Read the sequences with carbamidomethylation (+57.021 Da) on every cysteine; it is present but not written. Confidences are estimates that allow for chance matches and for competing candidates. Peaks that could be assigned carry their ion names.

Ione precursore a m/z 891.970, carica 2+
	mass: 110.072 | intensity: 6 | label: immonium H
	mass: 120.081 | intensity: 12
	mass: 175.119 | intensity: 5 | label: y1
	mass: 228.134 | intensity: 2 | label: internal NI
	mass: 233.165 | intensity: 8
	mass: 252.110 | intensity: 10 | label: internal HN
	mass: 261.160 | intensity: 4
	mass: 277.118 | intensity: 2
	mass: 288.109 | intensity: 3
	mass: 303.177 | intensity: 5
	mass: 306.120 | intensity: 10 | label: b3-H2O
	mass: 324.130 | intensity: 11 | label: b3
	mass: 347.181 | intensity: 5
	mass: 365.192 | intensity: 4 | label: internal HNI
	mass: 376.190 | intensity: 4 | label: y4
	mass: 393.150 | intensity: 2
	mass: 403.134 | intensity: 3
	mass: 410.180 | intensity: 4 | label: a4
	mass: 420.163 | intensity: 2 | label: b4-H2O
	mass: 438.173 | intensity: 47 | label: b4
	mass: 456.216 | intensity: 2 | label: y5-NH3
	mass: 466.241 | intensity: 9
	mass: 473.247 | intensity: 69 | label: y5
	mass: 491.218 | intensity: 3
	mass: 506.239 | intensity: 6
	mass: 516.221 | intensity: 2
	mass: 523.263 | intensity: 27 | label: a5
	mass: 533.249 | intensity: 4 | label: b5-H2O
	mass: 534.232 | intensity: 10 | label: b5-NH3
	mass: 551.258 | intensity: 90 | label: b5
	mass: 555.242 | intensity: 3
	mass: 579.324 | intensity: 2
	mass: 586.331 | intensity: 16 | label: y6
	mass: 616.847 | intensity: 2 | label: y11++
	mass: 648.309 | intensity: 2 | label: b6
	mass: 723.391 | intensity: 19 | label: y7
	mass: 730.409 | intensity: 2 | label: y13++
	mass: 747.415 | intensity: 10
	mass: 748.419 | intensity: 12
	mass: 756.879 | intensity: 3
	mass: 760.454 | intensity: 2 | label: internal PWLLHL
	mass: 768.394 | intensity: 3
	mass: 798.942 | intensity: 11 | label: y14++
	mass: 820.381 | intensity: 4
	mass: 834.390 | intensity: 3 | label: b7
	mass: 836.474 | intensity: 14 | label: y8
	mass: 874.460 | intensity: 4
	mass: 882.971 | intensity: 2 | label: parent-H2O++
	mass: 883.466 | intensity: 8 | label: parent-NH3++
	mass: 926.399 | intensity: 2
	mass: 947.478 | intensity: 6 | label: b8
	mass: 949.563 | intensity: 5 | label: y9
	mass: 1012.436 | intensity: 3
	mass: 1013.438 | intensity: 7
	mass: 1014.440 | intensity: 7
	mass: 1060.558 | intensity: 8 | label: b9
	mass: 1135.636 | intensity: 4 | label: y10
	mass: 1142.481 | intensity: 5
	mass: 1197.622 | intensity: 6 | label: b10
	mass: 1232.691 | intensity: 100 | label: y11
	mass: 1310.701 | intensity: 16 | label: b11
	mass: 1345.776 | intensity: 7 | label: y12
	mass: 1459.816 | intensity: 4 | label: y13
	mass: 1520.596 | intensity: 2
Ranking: {"GEHNIPWLLHLPGSGR": "99%"}
Modifications: none | Formula: C81H123N25O21 | Monoisotopic mass: 1781.9325 Da | Bonds covered: 12 of 15 | Protein: Gamma-glutamylaminecyclotransferase (GGACT, Q9BVM4) | Measured neutral mass: 1781.925 Da | Residues whose order the peaks leave open: G1-E2, G13-G15

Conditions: Biological source: Homo sapiens. Precursors were fragmented using HCD.